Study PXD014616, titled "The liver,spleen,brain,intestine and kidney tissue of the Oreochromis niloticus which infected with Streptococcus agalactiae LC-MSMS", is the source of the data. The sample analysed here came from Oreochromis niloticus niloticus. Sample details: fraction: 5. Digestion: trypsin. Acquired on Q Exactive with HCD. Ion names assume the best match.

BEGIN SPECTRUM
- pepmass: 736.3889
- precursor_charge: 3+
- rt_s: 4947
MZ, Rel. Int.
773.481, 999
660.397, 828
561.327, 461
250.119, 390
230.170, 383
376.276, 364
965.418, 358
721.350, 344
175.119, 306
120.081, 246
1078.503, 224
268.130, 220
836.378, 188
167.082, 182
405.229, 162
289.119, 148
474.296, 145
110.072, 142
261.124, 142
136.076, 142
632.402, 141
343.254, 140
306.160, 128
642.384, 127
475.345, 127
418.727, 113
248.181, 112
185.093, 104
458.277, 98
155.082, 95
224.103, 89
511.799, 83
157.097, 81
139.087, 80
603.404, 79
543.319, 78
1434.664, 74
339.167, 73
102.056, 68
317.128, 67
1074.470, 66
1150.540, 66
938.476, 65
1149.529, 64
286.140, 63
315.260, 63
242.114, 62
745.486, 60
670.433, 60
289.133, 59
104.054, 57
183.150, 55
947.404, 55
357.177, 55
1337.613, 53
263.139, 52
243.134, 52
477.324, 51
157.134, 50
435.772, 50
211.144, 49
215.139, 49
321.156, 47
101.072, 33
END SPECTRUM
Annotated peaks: immonium E 102.056, immonium M 104.054, internal GV 157.097, internal PS-H2O 167.082, y1 175.119, internal LP-CO 183.150, internal PS 185.093, internal LP 211.144, internal LE-CO 215.139, cleaved tag 230.170, internal LE 243.134, internal PST-H2O 268.130, internal PST 286.140, y2-NH3 289.133, y2 306.160, a1 315.260, internal C(+57.02)GV 317.128, b1 343.254, internal PSTA 357.177, y3 405.229, b2 474.296, b3-H2O 543.319, b3 561.327, a4 632.402, b4-H2O 642.384, b4 660.397, y6 721.350, a5 745.486, b5 773.481, y7 836.378, y8-H2O 947.404, y8 965.418, y9 1078.503, y12 1337.613, y13 1434.664
Best candidate: (+229.16)-IMSVLPSTALEDC(+57.02)GVVMR
Conf.: 99%
Modified residues: a TMT 6/10/11-plex tag on the N-terminus and carbamidomethylation on C13
Chemical formula: C91[13C]4H164N23[15N]O29S3
Calculated mass: 2206.1363 Da
Matched intensity: 67%
Bonds covered: 13 of 17
Source protein: Uncharacterized LOC100710899 (si:dkey-250d21.1, A0A669CX50)
Position in protein: 1252-1269
Species: Oreochromis niloticus
Precursor neutral mass: 2206.145 Da
Residues whose order the peaks leave open: S7-A9, C13-V15